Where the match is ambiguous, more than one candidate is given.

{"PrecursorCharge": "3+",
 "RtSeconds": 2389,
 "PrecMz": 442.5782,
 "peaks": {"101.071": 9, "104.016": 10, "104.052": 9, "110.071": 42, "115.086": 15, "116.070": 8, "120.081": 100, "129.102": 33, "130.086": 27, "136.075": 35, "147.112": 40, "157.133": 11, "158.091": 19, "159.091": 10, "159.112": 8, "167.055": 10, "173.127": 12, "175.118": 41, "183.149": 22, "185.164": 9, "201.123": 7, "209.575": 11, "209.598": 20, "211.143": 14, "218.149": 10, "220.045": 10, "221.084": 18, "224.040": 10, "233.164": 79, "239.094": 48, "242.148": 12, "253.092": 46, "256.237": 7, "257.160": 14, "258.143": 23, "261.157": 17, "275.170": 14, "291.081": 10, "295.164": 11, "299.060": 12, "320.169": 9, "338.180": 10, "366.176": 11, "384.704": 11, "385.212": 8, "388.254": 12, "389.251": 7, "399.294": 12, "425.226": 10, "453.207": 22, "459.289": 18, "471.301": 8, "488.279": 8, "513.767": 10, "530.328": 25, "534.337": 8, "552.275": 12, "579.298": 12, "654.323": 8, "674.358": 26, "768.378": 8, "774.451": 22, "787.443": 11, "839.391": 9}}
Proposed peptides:
1. VSIHDPFAALQK: 99%
Modified residues: none
Molecular formula: C61H96N16O17
Calculated mass: 1324.7139 Da
Matched intensity: 40%
Bond coverage: 7 of 11
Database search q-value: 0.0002
Measured neutral mass: 1324.713 Da
Residues whose order the peaks leave open: V1-I3, H4-D5, P6-F7
Interpreted peaks:
ion	m/z
y1	147.112
y2	275.170
y3	388.254
y4	459.289
y5	530.328
y7	774.451
y9^2	513.767
b5	552.275
y1-18	129.102
y1-17	130.086
y2-18	257.160
y2-17	258.143
a2	159.112
internal SIH-18	320.169
internal SIH	338.180
internal IHD	366.176
internal SIHD	453.207
Imm-Q	101.071
Imm-H	110.071
Imm-F	120.081

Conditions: Cleaved with trypsin. Spectra from Q Exactive HF.